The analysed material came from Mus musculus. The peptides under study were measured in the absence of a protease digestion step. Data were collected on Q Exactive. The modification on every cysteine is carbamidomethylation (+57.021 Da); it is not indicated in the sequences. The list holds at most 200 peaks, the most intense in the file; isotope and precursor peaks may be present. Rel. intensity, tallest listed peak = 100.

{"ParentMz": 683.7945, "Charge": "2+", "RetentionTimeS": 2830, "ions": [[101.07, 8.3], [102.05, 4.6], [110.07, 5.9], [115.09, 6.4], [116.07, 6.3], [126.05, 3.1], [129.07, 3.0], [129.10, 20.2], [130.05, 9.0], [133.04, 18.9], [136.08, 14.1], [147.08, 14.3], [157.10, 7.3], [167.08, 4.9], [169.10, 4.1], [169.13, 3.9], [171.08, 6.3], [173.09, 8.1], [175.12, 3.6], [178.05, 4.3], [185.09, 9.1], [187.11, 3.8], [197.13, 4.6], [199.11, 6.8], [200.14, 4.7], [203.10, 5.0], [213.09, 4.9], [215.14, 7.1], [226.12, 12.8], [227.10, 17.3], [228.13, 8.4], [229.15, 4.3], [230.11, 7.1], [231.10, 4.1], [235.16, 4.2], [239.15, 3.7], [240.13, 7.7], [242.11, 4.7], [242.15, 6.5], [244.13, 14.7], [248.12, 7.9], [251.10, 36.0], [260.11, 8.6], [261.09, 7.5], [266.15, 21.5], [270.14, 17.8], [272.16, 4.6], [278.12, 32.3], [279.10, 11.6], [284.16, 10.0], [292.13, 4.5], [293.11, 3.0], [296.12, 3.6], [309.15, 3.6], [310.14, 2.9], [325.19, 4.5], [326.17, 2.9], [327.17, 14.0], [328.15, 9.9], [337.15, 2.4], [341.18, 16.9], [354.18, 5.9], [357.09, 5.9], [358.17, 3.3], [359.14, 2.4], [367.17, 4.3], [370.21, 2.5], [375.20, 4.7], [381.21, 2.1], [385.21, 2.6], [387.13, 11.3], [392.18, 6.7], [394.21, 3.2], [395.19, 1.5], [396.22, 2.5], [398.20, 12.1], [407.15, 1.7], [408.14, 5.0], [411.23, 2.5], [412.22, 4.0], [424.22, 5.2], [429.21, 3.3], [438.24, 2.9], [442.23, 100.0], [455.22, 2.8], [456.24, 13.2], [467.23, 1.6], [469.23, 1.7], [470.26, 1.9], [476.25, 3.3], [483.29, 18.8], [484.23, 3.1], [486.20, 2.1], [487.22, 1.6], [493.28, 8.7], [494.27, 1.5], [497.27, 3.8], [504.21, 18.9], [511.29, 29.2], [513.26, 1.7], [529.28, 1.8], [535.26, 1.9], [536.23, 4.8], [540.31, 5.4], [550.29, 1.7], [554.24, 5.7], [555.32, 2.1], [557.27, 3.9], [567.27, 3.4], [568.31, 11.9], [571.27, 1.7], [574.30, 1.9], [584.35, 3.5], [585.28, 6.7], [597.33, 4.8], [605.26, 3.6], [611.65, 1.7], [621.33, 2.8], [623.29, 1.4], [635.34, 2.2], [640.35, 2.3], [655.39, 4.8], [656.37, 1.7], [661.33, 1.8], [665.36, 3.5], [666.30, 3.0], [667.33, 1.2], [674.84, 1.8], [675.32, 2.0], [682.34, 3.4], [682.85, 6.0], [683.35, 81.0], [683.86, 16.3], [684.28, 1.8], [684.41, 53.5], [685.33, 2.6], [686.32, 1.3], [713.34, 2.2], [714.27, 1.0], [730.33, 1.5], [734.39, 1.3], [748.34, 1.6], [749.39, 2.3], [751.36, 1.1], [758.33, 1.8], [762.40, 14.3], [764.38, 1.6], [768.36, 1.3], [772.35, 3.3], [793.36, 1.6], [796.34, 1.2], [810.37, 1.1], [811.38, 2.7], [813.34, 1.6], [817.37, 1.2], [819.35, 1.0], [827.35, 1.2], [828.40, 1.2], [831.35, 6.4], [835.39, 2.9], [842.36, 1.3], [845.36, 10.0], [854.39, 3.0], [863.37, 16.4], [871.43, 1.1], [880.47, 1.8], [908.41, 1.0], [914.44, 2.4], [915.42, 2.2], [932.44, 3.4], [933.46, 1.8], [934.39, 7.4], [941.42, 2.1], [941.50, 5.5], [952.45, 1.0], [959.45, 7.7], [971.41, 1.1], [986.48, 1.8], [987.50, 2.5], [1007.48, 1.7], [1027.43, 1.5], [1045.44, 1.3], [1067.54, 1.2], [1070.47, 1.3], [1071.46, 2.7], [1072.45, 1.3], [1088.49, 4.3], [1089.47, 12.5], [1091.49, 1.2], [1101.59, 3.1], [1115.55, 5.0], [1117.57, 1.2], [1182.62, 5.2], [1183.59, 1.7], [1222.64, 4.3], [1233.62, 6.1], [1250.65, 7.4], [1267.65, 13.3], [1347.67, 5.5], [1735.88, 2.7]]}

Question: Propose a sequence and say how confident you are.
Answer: DYEKPETPECV 0.99

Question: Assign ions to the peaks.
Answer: 251.10 = a(2); 278.12 = y(2); 133.04 = C(cam) immonium; 504.21 = y(4); 863.37 = b(7); 136.08 = Y immonium; 1089.47 = b(9); 279.10 = b(2); 845.36 = b(7)-H2O; 260.11 = y(2)-H2O; 959.45 = y(8); 831.35 = y(7); 408.14 = b(3); 536.23 = b(4); 102.05 = E immonium; 1088.49 = y(9); 605.26 = y(5); 1071.46 = b(9)-H2O; 486.20 = y(4)-H2O; 407.15 = y(3); 813.34 = y(7)-H2O; 1070.47 = y(9)-H2O; 1072.45 = b(9)-NH3